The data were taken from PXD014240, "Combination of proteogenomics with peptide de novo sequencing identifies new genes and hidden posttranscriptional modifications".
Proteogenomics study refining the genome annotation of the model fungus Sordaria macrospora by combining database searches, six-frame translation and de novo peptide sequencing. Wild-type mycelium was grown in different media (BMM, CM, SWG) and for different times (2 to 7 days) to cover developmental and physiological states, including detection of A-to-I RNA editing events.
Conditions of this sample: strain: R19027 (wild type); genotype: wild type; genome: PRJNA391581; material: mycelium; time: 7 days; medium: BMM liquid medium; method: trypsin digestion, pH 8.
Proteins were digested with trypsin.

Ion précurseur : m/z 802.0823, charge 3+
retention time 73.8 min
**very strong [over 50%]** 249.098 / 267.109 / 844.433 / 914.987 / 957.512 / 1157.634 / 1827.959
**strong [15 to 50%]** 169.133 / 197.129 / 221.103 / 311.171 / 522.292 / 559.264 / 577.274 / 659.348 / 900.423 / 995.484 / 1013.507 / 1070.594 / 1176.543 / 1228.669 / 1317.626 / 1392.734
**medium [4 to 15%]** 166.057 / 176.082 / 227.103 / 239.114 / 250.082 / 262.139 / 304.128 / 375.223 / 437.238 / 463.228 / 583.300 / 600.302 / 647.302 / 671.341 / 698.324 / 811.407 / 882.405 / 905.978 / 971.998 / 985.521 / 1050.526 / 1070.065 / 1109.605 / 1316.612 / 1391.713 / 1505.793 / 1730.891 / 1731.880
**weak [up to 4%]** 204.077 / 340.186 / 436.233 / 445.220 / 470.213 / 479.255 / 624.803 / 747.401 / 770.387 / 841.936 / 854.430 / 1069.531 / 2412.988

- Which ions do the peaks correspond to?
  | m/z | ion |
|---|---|
| 262.139 | y2 |
| 375.223 | y3 |
| 522.292 | y4 |
| 659.348 | y5 |
| 844.433 | y7 |
| 957.512 | y8 |
| 479.255 | y8(2+) |
| 1070.594 | y9 |
| 1157.634 | y10 |
| 1228.669 | y11 |
| 1391.713 | y12 |
| 1730.891 | y15 |
| 1827.959 | y16 |
| 267.109 | b2 |
| 463.228 | b4 |
| 577.274 | b5 |
| 900.423 | b8 |
| 1013.507 | b9 |
| 770.387 | y6-NH3 |
| 905.978 | y16-NH3(2+) |
| 249.098 | b2-H2O |
| 445.220 | b4-H2O |
| 559.264 | b5-H2O |
| 882.405 | b8-H2O |
| 995.484 | b9-H2O |
| 1316.612 | b12-H2O |
| 1317.626 | b12-NH3 |
| 239.114 | a2 |
| 169.133 | int(PV-CO) |
| 197.129 | int(PV) |
| 227.103 | int(PE) |
| 311.171 | int(PVN) |
| 340.186 | int(PEL) |
| 436.233 | int(LGQH) |
| 437.238 | int(PPEL) |
| 470.213 | int(GQHF) |
| 600.302 | int(PPELY) |
| 671.341 | int(PPELYA) |

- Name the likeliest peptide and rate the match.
  1) EHPVNPPELYASILGQHFLDK, probability 0.99

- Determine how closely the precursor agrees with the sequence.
  The m/z calculates to 802.0814, so the error is +1.2 ppm.

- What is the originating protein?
  Uricase (SMACR_02127, A0A8S8ZWE1), residues 84 to 104.

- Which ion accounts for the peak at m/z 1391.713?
  At m/z 1391.713 the ion is y12, which denotes the last 12 residues (YASILGQHFLDK), charge 1+.